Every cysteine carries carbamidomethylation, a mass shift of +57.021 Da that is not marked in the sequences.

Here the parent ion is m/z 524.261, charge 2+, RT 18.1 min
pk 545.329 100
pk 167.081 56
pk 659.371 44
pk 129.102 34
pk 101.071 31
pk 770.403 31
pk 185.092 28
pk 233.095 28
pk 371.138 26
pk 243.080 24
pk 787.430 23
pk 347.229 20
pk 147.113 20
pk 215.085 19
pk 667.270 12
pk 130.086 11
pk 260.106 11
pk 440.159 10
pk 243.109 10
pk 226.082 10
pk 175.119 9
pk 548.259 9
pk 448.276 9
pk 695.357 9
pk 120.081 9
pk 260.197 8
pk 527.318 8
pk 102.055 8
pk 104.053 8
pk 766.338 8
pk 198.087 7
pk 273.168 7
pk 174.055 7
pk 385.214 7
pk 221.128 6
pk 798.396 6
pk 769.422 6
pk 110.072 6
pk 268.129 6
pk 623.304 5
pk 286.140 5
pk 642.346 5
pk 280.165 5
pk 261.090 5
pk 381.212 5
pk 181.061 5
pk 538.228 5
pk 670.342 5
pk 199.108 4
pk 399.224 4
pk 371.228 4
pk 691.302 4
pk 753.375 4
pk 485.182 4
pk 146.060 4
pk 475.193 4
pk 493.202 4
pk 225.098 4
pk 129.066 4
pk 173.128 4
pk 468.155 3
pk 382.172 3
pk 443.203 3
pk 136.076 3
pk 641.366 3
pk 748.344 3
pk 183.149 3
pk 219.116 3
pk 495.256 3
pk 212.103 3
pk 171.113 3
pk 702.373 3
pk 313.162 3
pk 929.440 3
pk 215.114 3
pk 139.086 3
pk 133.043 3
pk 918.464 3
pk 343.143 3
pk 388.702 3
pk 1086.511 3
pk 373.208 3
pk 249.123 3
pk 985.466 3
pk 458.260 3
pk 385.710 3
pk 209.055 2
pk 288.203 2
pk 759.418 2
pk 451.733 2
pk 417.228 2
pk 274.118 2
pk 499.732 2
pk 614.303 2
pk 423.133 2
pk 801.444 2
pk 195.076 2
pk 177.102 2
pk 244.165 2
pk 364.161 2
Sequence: EMQNPTSLK
Assignment confidence: 0.99
PTMs: none | Matched intensity: 59% | Cleavages seen: 8 of 8 | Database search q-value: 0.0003 | From protein: Cardiomyopathy-associated protein 5 (CMYA5, Q8N3K9) | Residues: 2432-2440
Identified fragments: y1 +K at 147.113, y2 +L at 260.197, y3 +S at 347.229, y4 +T at 448.276, y5 +P at 545.329, y5++ at 273.168, y6 +N at 659.371, y7 +Q at 787.430, y8 +M at 918.464, b2 +EM at 261.090, y1-H2O at 129.102, y1-NH3 at 130.086, y5-H2O at 527.318, y6-H2O at 641.366, y6-NH3 at 642.346, y7-H2O at 769.422, y7-NH3 at 770.403, y7-H2O++ at 385.214, b2-H2O at 243.080, b3-H2O at 371.138, b4-H2O at 485.182, a1 at 102.055, a2 at 233.095, int. PT-CO at 171.113, int. PT at 199.108, int. NP at 212.103, int. QN-CO at 215.114, int. QN at 243.109, int. MQ at 260.106, int. PTS-H2O at 268.129, int. PTS at 286.140, int. PTSL at 399.224, immonium Q at 101.071, immonium M at 104.053

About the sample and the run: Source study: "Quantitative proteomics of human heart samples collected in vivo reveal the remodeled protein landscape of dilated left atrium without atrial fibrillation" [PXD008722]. Taxonomy: Homo sapiens. Sample conditions: material: right atrium biopsy; clinical group: mitral valve regurgitation; fraction: 6. The sample was digested using trypsin. Peptides were fragmented with HCD and the spectra were recorded on Q Exactive.